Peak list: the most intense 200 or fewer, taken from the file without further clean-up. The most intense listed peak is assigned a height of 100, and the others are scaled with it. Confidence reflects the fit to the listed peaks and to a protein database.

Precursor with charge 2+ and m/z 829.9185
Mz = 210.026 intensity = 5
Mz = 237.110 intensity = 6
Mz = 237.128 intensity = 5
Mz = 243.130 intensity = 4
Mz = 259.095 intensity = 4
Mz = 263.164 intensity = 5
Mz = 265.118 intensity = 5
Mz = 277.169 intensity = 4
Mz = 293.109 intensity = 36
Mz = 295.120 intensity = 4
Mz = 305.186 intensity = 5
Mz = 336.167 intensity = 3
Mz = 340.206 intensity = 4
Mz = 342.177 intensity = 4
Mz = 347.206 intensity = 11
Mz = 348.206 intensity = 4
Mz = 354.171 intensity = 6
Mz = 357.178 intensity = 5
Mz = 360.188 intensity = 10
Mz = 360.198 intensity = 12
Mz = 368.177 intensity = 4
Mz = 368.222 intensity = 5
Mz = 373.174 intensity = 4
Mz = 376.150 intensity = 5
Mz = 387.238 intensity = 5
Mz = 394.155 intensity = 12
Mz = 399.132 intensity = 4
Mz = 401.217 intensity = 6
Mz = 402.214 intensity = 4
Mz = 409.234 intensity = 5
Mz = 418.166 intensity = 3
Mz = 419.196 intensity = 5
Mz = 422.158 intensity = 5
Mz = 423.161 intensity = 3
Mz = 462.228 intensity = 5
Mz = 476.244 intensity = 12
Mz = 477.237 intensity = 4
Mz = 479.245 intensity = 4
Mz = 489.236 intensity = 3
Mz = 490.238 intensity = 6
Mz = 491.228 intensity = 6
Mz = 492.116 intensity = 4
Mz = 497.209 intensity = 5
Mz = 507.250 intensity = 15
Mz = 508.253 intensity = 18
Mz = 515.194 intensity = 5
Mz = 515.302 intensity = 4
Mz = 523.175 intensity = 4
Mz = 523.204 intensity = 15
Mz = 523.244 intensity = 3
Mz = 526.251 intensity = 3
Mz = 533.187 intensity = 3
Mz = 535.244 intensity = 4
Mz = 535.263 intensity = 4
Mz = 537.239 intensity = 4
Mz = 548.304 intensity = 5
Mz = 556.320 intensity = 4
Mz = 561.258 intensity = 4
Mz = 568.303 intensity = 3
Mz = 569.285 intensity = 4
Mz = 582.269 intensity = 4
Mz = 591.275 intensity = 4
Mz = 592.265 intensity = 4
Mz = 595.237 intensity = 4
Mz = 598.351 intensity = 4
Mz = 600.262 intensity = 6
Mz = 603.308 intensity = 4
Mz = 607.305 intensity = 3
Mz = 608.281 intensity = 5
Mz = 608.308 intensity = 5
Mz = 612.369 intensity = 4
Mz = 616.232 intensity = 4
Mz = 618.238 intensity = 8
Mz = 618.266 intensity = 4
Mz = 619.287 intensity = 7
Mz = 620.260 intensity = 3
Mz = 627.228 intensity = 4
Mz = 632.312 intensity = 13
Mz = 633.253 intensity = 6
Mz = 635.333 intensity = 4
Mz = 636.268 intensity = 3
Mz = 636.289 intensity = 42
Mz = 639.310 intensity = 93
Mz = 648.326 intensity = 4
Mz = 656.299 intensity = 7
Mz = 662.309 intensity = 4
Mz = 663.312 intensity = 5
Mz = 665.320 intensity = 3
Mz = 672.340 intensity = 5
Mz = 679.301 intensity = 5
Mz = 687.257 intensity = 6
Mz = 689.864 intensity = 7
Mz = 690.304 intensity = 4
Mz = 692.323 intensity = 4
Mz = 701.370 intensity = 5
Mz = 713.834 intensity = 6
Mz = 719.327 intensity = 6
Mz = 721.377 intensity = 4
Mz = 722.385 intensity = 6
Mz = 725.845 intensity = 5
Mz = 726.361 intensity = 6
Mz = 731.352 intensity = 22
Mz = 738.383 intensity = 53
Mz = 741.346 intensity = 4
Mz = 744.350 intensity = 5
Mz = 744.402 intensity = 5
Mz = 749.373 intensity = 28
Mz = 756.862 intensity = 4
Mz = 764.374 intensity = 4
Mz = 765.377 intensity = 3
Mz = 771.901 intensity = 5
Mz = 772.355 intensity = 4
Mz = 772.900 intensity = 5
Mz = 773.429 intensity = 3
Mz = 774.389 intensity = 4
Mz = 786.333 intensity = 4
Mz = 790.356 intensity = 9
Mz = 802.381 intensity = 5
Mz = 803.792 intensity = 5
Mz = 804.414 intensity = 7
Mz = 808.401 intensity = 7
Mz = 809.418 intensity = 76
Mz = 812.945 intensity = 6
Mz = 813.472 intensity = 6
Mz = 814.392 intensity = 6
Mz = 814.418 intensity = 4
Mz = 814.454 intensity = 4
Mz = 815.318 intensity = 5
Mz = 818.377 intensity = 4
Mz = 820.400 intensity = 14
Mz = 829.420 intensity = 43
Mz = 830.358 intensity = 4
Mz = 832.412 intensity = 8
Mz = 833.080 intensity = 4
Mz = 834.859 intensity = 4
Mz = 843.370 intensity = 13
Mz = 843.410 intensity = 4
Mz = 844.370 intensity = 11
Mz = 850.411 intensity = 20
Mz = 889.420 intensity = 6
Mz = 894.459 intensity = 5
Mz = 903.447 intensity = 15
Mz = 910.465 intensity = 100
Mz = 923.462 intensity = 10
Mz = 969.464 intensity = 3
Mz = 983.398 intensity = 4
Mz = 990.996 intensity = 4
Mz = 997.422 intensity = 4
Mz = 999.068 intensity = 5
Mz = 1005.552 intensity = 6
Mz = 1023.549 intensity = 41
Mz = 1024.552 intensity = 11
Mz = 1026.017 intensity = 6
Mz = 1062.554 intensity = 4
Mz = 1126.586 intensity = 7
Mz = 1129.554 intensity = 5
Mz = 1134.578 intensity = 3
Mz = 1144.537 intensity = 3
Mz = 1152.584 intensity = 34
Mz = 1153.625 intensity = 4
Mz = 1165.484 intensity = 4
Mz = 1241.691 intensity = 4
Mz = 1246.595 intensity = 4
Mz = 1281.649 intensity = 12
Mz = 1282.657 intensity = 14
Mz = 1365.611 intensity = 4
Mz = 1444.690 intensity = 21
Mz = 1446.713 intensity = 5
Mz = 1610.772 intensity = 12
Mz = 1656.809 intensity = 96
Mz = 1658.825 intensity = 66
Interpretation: LTYEELTAVYEATR (0.99)
Modifications: none | Elemental formula: C74H115N17O26 | Calculated mass: 1657.8199 Da | Precursor error: +1.5 ppm | Matched intensity: 48% | Bonds covered: 10 of 13 | Residues the ladder does not order: L1-T2, A12-R14
Assigned peaks:
EE internal 259.095
TY internal 265.118
y3 347.206
y3 M+1 348.206
b3-H2O 360.188
YEE internal 422.158
y4 476.244
b4-H2O 489.236
b4 507.250
TYEE internal 523.204
YEEL internal 535.244
b5-H2O 618.266
y11-H2O^2 632.312
b5 636.289
y5 639.310
y12-H2O^2 713.834
a6 721.377
b6-H2O 731.352
y6 738.383
b6 749.373
y13-H2O^2 764.374
y7 809.418
b7-H2O 832.412
b7 850.411
b8-H2O 903.447
y8 910.465
y9-H2O 1005.552
y9 1023.549
y9 M+1 1024.552
y10-H2O 1134.578
y10 1152.584
y11 1281.649
y11 M+1 1282.657
y12 1444.690
parent 1658.825

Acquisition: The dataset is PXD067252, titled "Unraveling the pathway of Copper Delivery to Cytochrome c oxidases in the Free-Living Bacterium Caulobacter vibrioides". The sample under study is from Caulobacter vibrioides NA1000. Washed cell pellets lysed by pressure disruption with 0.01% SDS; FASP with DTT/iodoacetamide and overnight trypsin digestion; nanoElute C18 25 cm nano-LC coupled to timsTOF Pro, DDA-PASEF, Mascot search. The sample: strain: NA1000; material: whole cells. The proteins were cleaved with trypsin. The instrument in this experiment was timsTOF Pro.